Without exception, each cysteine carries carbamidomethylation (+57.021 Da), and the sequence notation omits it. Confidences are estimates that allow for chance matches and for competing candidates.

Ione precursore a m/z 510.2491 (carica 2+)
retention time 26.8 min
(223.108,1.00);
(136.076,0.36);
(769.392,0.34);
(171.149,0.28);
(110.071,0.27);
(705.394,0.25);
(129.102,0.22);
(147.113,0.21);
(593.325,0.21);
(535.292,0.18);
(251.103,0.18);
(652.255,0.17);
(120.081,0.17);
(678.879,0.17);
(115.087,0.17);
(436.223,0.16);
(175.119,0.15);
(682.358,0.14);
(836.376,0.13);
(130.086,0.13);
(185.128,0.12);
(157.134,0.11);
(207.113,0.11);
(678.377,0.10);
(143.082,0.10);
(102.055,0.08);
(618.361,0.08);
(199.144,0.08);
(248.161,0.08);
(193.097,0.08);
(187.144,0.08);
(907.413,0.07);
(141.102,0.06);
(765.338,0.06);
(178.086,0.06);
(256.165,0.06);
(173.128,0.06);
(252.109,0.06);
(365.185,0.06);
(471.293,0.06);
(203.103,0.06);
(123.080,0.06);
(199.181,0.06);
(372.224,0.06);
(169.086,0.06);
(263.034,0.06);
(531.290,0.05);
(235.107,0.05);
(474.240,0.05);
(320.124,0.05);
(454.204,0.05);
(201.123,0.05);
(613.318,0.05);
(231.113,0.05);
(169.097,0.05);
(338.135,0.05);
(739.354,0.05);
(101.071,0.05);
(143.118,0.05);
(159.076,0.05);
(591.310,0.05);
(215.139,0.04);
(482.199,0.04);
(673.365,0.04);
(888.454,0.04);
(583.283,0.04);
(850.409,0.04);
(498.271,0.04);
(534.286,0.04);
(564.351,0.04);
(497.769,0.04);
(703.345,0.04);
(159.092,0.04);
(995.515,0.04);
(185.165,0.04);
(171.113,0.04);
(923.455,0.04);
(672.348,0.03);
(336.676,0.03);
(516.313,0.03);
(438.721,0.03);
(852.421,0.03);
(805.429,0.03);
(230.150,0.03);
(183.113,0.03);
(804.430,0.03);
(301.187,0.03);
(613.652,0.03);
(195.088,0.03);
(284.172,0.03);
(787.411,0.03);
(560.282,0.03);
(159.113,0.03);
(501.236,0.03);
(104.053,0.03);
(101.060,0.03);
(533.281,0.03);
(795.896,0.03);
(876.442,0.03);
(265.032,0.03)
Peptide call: SYSFVAM(ox)AK
Chance of being right: 99%
Other possibilities: none
Elemental formula: C46H70N10O14S; Calculated mass: 1018.4794 Da; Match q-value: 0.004; Termini: one end was not made by the enzyme; Order taken from the database: S1-Y2, M7-A8
Identified fragments: 104.053 imm(M) | 120.081 imm(F) | 129.102 y1-H2O | 130.086 y1-NH3 | 136.076 imm(Y) | 147.113 y1 | 201.123 y2-NH3 | 223.108 a2 | 251.103 b2 | 301.187 y3-CH4SO | 320.124 b3-H2O | 338.135 b3 | 365.185 y3 | 372.224 y4-CH4SO | 436.223 y4 | 471.293 y5-CH4SO | 535.292 y5 | 618.361 y6-CH4SO | 682.358 y6 | 705.394 y7-CH4SO | 769.392 y7

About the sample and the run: The protease used was trypsin. Which instrument and fragmentation? Orbitrap Exploris 480 and HCD.